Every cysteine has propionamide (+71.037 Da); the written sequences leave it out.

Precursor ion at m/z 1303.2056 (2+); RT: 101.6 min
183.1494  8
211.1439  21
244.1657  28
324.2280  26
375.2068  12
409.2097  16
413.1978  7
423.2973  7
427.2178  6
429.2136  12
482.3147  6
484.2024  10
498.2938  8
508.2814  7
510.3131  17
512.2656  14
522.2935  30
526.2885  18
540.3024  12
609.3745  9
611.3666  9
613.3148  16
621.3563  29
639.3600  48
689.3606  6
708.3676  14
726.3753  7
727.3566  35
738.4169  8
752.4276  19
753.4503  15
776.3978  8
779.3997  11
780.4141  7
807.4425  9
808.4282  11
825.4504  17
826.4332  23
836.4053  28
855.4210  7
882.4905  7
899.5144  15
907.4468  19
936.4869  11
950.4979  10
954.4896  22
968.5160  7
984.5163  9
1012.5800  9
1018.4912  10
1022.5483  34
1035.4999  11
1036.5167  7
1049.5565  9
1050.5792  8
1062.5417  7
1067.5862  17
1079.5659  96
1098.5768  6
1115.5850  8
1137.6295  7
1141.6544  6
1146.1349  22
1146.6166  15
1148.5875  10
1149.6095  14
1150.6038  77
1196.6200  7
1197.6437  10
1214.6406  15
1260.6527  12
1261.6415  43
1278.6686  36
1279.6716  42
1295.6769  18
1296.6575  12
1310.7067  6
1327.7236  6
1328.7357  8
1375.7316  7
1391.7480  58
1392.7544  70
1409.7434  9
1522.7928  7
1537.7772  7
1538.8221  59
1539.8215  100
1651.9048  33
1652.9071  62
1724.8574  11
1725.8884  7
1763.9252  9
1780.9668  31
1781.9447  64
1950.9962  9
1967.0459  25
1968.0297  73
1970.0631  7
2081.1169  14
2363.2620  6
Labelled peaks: 244.1657 y2 +PK | 375.2068 y3 +M | 512.2656 y4 +H | 613.3148 y5 +T | 727.3566 y6 +N | 826.4332 y7 +V | 1022.5483 y9 +PV | 1079.5659 y10 +G | 1150.6038 y11 +A | 1278.6686 y12 +Q | 1391.7480 y13 +L | 1538.8221 y14 +F | 1651.9048 y15 +L | 1780.9668 y16 +E | 1967.0459 y17 +W | 413.1978 b4 | 526.2885 b5 +L | 825.4504 b7 +LW | 954.4896 b8 +E | 1067.5862 b9 +L | 1214.6406 b10 +F | 1327.7236 b11 +L | 1062.5417 y10-NH3 | 1260.6527 y12-H2O | 1261.6415 y12-NH3 | 1763.9252 y16-NH3 | 508.2814 b5-H2O | 621.3563 b6-H2O | 807.4425 b7-H2O | 936.4869 b8-H2O | 1049.5565 b9-H2O | 1196.6200 b10-H2O | 498.2938 a5 | 183.1494 PL-CO internal | 211.1439 PL internal | 324.2280 PLL internal | 427.2178 SEPL internal | 429.2136 LWE internal | 1279.6716 y12+i | 1328.7357 b11+i | 1392.7544 y13+i | 1539.8215 y14+i | 1652.9071 y15+i
Peptide: VSEPLLWELFLQAGPVVNTHMPK (confident)
PTMs: none
Elemental formula: C122H189N29O32S
Monoisotopic mass: 2604.3774 Da
Mass error: +7.4 ppm
Intensity explained: 61%
Source protein: Splicing factor 3B subunit 4 (SF3B4, Q15427)
Protein positions: 24-46
Residues whose order the peaks leave open: V1-P4, P15-V16, P22-K23

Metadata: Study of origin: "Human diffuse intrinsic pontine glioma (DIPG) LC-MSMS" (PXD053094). Species of origin: Homo sapiens. The study examines how H3.3K27M oncohistones drive CREB5/ID1 expression to sustain stem-like states in diffuse intrinsic pontine glioma cells, and how CREB5 cooperates with BRG1. Flag-tag immunoprecipitation coupled with mass spectrometry was used to identify interaction partners of a Flag-tagged bait, compared with an empty-vector control. Conditions of this sample: material: anti-Flag immunoprecipitate from whole-cell lysate; extract: Flag affinity pull-down, SDS-PAGE gel bands. The proteins had been digested by trypsin. Spectra from Q Exactive HF, fragmentation method HCD.